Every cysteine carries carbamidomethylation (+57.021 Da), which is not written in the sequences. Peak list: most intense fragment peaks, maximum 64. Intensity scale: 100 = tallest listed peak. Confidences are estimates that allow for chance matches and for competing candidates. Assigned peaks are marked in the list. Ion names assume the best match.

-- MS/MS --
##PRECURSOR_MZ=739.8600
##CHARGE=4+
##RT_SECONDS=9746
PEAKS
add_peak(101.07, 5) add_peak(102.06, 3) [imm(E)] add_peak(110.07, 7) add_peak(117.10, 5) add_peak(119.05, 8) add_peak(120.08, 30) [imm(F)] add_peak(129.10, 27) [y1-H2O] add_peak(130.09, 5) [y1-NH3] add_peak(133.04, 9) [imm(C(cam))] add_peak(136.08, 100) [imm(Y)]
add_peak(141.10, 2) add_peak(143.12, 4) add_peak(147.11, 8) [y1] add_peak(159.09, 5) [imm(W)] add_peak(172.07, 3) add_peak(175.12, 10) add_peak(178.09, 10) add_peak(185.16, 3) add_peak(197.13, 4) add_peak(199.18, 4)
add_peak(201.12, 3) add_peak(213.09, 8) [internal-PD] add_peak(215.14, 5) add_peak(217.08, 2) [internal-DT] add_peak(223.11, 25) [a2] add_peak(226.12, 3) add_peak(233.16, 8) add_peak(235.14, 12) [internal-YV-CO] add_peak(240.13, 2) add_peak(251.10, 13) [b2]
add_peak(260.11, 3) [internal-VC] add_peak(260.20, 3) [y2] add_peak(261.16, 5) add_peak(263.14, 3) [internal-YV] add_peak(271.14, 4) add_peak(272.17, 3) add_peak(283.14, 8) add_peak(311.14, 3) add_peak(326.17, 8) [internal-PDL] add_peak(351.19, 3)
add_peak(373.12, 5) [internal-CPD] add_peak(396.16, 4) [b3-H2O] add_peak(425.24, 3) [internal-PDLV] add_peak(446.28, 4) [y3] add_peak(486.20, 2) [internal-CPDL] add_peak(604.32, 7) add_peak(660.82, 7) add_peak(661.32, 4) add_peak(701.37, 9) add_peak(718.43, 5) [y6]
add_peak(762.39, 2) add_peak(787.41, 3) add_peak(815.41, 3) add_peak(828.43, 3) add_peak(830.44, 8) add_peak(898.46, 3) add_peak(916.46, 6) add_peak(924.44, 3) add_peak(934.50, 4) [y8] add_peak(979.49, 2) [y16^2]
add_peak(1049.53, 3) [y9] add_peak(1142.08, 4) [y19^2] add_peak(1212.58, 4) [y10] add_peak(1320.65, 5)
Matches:
- YSYVCPDLVKEFNKYDTDGSKWIK isolated at M+1 (strong, 85%)
Modifications: only the fixed ones
Bonds covered: 10 of 23
Taxon: Homo sapiens
Measured neutral mass: 2955.411 Da (M+1 peak)

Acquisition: This one is from Homo sapiens. Conditions of this sample: material: fibroblast cells; treatment: interleukin 1-beta; extract: nuclear protein fraction; method: data-dependent LC-MS/MS, Q Exactive, label-free. Cleaved with trypsin. The spectra were recorded with HCD fragmentation.